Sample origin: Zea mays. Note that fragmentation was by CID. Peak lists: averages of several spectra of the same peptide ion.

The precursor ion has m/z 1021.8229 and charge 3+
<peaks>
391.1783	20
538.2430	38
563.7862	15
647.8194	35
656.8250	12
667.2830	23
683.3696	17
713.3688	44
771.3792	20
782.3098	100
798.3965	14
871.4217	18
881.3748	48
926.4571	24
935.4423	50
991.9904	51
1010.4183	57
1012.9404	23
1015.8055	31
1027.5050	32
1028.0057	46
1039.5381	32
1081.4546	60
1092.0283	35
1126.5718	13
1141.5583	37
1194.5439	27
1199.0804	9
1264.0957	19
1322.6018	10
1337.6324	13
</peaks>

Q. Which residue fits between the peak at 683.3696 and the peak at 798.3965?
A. The difference is 115.0269, which corresponds to aspartate (D), residue mass 115.0269.

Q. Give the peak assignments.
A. 391.1783 [y3]; 538.2430 [y4]; 563.7862 [b11^2+]; 647.8194 [b12-H2O^2+]; 656.8250 [b12^2+]; 667.2830 [y5]; 683.3696 [b6]; 713.3688 [b13^2+]; 782.3098 [y6]; 798.3965 [b7]; 871.4217 [b16^2+]; 881.3748 [y7]; 926.4571 [b9]; 935.4423 [b17^2+]; 991.9904 [b18^2+]; 1010.4183 [y8]; 1012.9404 [y17^2+]; 1015.8055 [parent-H2O^3+]; 1027.5050 [b19^2+]; 1028.0057 [b19^2+ M+1]; 1039.5381 [b10]; 1081.4546 [y9]; 1092.0283 [b20^2+]; 1126.5718 [b11]; 1141.5583 [b21^2+]; 1194.5439 [y10]; 1199.0804 [b22^2+]; 1322.6018 [y11]

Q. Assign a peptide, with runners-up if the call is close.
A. RIENAVDGAISWLDSNQLAEVDEFEDK 0.99